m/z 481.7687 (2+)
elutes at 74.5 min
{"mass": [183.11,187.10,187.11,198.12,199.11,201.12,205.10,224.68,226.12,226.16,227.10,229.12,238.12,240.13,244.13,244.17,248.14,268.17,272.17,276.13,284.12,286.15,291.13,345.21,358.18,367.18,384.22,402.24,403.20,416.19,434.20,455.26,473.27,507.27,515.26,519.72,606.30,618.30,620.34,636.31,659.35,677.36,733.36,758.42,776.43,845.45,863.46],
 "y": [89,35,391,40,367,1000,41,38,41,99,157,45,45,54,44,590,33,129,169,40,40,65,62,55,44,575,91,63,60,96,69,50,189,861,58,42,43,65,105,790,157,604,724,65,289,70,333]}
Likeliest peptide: VSVGFAGTPK 99%
Modified residues: none; Elemental formula: C44H71N11O13; Monoisotopic mass: 961.5233 Da; Precursor mass error: -0.5 ppm; Explained intensity: 37%; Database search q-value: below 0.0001; Protein match: Adenylate cyclase (CT1059, Q8KDJ1); Location: 159-168; Neutral mass: 961.523 Da; Order not shown by the fragments: P9-K10
Fragment matches: 244.17 y2, 345.21 y3, 402.24 y4, 473.27 y5, 620.34 y6, 677.36 y7, 776.43 y8, 863.46 y9, 187.11 b2, 226.16 y2-H2O, 384.22 y4-H2O, 455.26 y5-H2O, 659.35 y7-H2O, 758.42 y8-H2O, 845.45 y9-H2O, 268.17 b3-H2O, 226.12 int(SVG-H2O), 244.13 int(SVG), 276.13 int(GFA)

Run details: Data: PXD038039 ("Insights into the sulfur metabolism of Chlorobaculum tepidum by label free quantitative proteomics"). The sample originates from Chlorobaculum tepidum TLS. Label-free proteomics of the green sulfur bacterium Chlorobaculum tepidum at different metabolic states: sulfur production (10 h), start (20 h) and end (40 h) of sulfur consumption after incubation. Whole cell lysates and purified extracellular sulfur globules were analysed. Experimental condition: material: whole cell lysate; time: 40 hours post incubation. Cleaved with trypsin. How were the ions fragmented? By HCD.